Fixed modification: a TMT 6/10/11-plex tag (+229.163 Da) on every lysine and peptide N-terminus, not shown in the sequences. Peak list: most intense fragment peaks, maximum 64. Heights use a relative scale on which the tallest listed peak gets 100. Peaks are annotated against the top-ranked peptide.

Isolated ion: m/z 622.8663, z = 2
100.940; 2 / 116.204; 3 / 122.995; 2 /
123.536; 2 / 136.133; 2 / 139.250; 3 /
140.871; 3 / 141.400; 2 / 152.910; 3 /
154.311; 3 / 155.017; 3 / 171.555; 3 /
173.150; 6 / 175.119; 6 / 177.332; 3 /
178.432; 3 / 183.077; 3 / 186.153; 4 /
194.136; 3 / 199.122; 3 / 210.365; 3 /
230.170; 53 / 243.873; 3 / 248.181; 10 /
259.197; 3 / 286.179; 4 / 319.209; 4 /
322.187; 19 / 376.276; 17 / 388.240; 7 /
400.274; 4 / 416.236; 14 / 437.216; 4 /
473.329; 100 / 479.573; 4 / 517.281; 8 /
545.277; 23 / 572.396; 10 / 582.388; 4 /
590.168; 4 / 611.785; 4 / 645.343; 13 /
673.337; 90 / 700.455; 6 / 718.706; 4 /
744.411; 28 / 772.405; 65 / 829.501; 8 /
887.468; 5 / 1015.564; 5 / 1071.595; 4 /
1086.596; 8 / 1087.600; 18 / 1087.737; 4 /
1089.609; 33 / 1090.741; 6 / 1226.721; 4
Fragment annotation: 376.276 y1, 473.329 y2, 572.396 y3, 700.455 y4, 829.501 y5, 416.236 b2, 545.277 b3, 673.337 b4, 772.405 b5, 259.197 a1, 388.240 a2, 517.281 a3, 645.343 a4, 744.411 a5, 230.170 tag ion
Ranked matches:
#1 GEEQVPK (near certain)
Elemental formula: C49[13C]8H95N11[15N]2O17; Mass error: +0.2 ppm; Share of listed intensity explained: 67%; Bonds covered: 5 of 6; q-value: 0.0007; Observed mass: 1243.718 Da; Order not shown by the fragments: G1-E2

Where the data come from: The sample originates from Canis lupus familiaris. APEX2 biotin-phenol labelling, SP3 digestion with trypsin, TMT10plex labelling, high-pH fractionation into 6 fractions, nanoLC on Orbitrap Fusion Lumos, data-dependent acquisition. The sample: strain: MDCK-II. The digest was prepared with trypsin. MS used: Orbitrap Fusion Lumos.